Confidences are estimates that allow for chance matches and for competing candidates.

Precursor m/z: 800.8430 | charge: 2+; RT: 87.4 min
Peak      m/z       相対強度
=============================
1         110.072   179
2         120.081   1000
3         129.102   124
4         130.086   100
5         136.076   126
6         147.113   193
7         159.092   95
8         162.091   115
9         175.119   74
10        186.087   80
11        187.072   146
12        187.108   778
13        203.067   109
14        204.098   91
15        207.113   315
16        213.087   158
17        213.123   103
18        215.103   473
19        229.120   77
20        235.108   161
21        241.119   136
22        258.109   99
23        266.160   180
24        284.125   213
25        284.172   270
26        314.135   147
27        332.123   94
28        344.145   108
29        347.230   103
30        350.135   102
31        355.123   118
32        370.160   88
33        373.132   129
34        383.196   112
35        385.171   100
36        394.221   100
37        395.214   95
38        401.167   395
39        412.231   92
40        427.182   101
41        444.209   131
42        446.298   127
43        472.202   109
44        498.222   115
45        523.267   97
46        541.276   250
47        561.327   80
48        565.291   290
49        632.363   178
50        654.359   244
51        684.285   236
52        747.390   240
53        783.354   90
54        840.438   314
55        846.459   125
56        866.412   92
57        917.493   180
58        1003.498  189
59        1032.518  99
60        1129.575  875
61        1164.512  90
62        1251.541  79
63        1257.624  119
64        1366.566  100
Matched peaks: none made
Likeliest peptide: unidentified

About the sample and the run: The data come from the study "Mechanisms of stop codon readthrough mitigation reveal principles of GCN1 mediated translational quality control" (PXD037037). Organisms in this study: Caenorhabditis elegans and Homo sapiens. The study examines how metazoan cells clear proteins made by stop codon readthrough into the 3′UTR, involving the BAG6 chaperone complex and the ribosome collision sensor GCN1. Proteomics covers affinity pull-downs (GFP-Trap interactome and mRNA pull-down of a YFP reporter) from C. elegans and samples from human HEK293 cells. Cleaved with trypsin. Instrument: Q Exactive HF (fragmentation by HCD).